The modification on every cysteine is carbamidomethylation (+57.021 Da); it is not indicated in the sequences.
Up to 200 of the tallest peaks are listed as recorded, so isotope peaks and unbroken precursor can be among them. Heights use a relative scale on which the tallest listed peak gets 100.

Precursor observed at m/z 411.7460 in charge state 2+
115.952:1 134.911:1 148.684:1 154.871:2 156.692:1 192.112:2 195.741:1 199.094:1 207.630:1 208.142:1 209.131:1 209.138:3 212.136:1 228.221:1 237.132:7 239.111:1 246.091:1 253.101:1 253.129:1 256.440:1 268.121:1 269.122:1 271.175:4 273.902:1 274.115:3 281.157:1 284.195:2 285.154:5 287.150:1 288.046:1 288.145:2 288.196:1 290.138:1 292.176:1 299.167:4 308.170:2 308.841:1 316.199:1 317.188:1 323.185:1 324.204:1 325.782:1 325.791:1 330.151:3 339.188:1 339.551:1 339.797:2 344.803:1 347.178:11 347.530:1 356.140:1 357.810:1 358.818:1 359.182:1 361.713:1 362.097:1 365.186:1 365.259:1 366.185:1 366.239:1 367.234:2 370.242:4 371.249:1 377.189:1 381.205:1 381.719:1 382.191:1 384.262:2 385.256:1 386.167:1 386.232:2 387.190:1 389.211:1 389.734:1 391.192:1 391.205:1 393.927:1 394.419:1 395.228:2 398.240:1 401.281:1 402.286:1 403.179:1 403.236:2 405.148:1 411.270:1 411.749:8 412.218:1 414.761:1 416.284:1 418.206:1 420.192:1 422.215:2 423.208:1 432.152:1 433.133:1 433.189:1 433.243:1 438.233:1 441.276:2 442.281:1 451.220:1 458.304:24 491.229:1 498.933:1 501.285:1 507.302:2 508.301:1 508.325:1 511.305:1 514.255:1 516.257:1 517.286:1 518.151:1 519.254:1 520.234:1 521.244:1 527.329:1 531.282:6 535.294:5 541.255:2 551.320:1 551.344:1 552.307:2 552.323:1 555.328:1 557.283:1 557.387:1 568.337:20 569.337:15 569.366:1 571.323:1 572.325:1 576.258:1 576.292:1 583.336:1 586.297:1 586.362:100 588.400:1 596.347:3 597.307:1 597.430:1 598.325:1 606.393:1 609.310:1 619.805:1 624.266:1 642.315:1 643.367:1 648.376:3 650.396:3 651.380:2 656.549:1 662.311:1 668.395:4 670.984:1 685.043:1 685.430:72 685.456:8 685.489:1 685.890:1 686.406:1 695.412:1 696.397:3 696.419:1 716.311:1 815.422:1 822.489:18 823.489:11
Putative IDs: {"HVQGILR": "secure"}
PTMs: none
Molecular formula: C36H63N13O9
Bond coverage: 6 of 6
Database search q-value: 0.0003
Precursor neutral mass: 821.477 Da
Stretches of unproven order: none
Explained peaks: 209.14 (a2), 237.13 (b2), 271.18 (y2-NH3), 284.20 (internal GIL), 285.15 (internal VQG), 288.20 (y2), 299.17 (internal QGI), 347.18 (b3-H2O), 365.19 (b3), 384.26 (y3-NH3), 401.28 (y3), 402.29 (y3 M+1), 403.24 (precursor-NH3^2), 411.75 (precursor^2), 422.22 (b4), 441.28 (y4-NH3), 458.30 (y4), 507.30 (a5), 517.29 (b5-H2O), 535.29 (b5), 586.36 (y5), 648.38 (b6), 668.40 (y6-NH3), 685.43 (y6), 822.49 (precursor), 823.49 (precursor M+1)

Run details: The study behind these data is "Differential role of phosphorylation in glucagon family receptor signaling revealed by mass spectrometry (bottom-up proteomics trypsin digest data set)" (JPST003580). This one is from Homo sapiens. Sample conditions: strain: FreeStyle 293-F; material: cells; treatment: vehicle (DMSO); time: 10 min. Proteolytic enzyme: trypsin.